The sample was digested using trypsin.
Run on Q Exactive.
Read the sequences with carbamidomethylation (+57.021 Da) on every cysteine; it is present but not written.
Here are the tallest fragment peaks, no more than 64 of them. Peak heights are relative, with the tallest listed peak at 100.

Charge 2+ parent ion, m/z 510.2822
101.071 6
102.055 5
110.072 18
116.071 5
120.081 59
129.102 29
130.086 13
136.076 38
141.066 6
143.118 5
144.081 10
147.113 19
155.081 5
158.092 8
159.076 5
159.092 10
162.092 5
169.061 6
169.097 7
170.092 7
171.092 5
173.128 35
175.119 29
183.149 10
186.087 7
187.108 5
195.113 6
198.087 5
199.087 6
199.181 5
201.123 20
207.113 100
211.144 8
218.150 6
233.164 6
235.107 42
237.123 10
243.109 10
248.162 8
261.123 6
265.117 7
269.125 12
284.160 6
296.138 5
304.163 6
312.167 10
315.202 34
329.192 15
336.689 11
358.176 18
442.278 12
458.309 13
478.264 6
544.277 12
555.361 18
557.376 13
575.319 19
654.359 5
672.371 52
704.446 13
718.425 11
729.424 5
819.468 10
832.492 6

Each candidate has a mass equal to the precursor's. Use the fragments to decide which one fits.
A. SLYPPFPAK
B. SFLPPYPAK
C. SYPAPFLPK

Chosen: B (SFLPPYPAK). For the b and y ions, the match counts are 4 for A, 8 for B and 1 for C.

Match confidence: 0.99
Peak labels:
m/z 120.081: immonium F
m/z 129.102: y1-H2O
m/z 130.086: y1-NH3
m/z 136.076: immonium Y
m/z 147.113: y1
m/z 169.097: int PA
m/z 183.149: int LP-CO
m/z 195.113: int PP
m/z 201.123: y2-NH3
m/z 207.113: a2
m/z 211.144: int LP
m/z 218.150: y2
m/z 235.107: b2
m/z 261.123: int PY
m/z 315.202: y3
m/z 336.689: y6^2
m/z 358.176: int PPY
m/z 478.264: y4
m/z 575.319: y5
m/z 672.371: y6